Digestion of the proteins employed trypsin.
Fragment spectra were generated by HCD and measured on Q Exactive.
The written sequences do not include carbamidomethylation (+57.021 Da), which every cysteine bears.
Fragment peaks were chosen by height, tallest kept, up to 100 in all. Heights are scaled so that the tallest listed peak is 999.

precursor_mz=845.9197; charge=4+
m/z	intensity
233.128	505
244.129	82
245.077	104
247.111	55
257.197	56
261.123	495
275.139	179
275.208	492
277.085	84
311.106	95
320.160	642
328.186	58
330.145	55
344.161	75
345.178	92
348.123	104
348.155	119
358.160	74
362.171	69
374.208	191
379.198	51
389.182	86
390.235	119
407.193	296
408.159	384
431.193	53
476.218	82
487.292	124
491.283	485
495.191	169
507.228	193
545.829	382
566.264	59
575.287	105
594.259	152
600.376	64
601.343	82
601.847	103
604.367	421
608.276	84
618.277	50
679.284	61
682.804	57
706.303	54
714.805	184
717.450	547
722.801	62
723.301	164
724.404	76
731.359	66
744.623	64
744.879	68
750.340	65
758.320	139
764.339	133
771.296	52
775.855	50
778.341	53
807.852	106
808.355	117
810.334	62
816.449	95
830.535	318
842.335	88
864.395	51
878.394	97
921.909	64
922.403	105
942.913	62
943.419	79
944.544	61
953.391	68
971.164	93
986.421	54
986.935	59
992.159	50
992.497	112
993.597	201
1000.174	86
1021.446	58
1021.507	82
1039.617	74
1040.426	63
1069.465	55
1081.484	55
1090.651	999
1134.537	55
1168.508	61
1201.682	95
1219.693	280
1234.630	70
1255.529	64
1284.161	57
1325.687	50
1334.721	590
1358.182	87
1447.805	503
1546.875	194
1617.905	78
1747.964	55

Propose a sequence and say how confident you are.
1. GYVSPYM[Oxidation]VTDTEKM[Oxidation]EAVLDEPYILITDKK, probability 0.99

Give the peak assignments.
1090.65 [y9] | 320.16 [b3] | 1334.72 [y11] | 717.45 [y6] | 233.13 [PY-CO internal] | 1447.81 [y12] | 261.12 [PY internal] | 275.21 [y2] | 491.28 [y4] | 604.37 [y5] | 408.16 [PYM[Oxidation] internal] | 545.83 [y9++] | 830.54 [y7] | 407.19 [b4] | 1219.69 [y10] | 993.60 [y8] | 1546.88 [y13] | 507.23 [PYM[Oxidation]V internal] | 374.21 [PYI internal] | 495.19 [SPYM[Oxidation] internal] | 723.30 [PYM[Oxidation]VTD internal] | 487.29 [PYIL internal] | 348.16 [SPY internal] | 390.24 [y3] | 992.50 [y25+++ 13C] | 348.12 [M[Oxidation]EA internal] | 245.08 [DE internal] | 601.85 [y10-H2O++ 13C] | 311.11 [YM[Oxidation] internal] | 1201.68 [y10-H2O] | 345.18 [TDK internal] | 389.18 [b4-H2O] | 277.09 [M[Oxidation]E internal] | 608.28 [PYM[Oxidation]VT internal] | 476.22 [KM[Oxidation]EA internal] | 601.34 [y10-H2O++] | 244.13 [DK internal] | 1617.91 [y14] | 724.40 [y12++] | 358.16 [LDE internal] | 1234.63 [y21++] | 600.38 [PYILI internal] | 328.19 [VLD internal] | 1284.16 [y22++] | 257.20 [y2-H2O] | 247.11 [M[Oxidation]V internal] | 330.15 [SPY-H2O internal] | 1081.48 [b19++] | 379.20 [a4] | 992.16 [y25+++]

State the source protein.
Chaperonin GroEL (groEL, P48212, Acetivibrio thermocellus), residues 196 to 224.

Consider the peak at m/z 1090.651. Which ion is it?
m/z 1090.651 is identified as y9, representing the last 9 residues (PYILITDKK), charge 1+.

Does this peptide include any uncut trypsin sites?
2 altogether: after K13 and K28.

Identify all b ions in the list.
b3, b4 and b19.